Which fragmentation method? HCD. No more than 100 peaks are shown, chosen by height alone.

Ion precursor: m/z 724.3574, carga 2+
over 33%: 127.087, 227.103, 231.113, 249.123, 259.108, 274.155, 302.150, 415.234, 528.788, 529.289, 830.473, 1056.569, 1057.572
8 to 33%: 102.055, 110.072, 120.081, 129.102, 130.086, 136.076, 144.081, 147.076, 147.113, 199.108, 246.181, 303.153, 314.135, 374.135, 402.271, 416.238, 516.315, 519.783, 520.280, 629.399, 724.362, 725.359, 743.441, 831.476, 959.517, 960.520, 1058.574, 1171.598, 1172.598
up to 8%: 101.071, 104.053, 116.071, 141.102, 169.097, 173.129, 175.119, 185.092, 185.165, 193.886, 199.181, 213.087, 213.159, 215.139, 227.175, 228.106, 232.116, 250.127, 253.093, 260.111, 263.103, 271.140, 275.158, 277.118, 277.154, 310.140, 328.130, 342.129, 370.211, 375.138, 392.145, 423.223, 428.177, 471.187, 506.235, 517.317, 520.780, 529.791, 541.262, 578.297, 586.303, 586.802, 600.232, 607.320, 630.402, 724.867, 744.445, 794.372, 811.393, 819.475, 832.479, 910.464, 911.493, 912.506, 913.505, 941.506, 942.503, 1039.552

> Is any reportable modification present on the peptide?
No, there is none to report.

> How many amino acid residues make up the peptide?
A total of 13 residues.

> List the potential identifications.
EFDPESNINGVVK
Reliability: 99%

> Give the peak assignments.
147.11 -> y1; 246.18 -> y2; 402.27 -> y4; 516.32 -> y5; 629.40 -> y6; 743.44 -> y7; 830.47 -> y8; 959.52 -> y9; 1056.57 -> y10; 528.79 -> y10^2+; 1171.60 -> y11; 586.30 -> y11^2+; 277.12 -> b2; 392.15 -> b3; 129.10 -> y1-H2O; 130.09 -> y1-NH3; 941.51 -> y9-H2O; 1039.55 -> y10-NH3; 519.78 -> y10-H2O^2+; 520.28 -> y10-NH3^2+; 259.11 -> b2-H2O; 374.14 -> b3-H2O; 471.19 -> b4-H2O; 600.23 -> b5-H2O; 102.06 -> a1; 249.12 -> a2; 185.09 -> internal DP-CO; 199.11 -> internal PE-CO; 213.09 -> internal DP; 227.10 -> internal PE; 263.10 -> internal FD; 271.14 -> internal NGV; 314.14 -> internal PES; 342.13 -> internal DPE; 370.21 -> internal NGVV; 428.18 -> internal PESN; 541.26 -> internal PESNI; 120.08 -> Imm-F; 228.11 -> internal PE isotope; 250.13 -> a2 isotope; 260.11 -> b2-H2O isotope; 375.14 -> b3-H2O isotope; 517.32 -> y5 isotope; 520.78 -> y10-NH3^2+ isotope; 529.29 -> y10^2+ isotope; 529.79 -> y10^2+ 2nd isotope; 586.80 -> y11^2+ isotope; 630.40 -> y6 isotope; 744.45 -> y7 isotope; 831.48 -> y8 isotope; 832.48 -> y8 2nd isotope; 942.50 -> y9-H2O isotope; 960.52 -> y9 isotope; 1057.57 -> y10 isotope; 1058.57 -> y10 2nd isotope; 1172.60 -> y11 isotope